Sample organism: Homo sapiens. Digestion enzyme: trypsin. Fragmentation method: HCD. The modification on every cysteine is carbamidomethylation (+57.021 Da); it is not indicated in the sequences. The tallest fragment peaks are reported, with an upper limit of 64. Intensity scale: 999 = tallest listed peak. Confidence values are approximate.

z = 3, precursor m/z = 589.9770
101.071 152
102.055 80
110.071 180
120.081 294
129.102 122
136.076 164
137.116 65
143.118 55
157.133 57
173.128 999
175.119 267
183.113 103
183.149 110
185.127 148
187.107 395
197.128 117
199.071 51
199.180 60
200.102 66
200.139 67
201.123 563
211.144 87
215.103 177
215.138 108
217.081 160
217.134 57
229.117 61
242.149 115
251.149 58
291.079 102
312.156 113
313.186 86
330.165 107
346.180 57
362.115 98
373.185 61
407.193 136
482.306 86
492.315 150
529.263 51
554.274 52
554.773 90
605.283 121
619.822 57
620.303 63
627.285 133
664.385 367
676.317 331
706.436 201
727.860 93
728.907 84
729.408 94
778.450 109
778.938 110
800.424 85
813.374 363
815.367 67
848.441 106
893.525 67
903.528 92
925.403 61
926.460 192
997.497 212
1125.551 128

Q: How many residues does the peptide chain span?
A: 16 residues long.

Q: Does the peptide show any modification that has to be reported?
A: No modification to report.

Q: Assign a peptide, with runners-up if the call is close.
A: SLLSEIQALHAQMNGR
Match probability: 99%

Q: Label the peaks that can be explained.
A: 175.119 y1; 346.180 y3; 605.283 y5; 676.317 y6; 813.374 y7; 407.193 y7++; 926.460 y8; 997.497 y9; 1125.551 y10; 619.822 y11++; 727.860 y13++; 201.123 b2; 554.773 y10-NH3++; 183.113 b2-H2O; 173.128 a2; 157.133 int. AL-CO; 185.127 int. AL; 199.071 int. SE-H2O; 200.102 int. QA; 217.081 int. SE; 242.149 int. IQ; 251.149 int. LH; 312.156 int. LSE-H2O; 313.186 int. IQA; 330.165 int. LSE; 101.071 immonium Q; 102.055 immonium E; 110.071 immonium H

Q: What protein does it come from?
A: A-kinase anchor protein 9 (AKAP9, Q99996), residues 3089 to 3104.

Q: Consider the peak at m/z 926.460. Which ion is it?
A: The identity of the m/z 926.460 peak is y8: the last 8 residues (LHAQMNGR), charge 1+.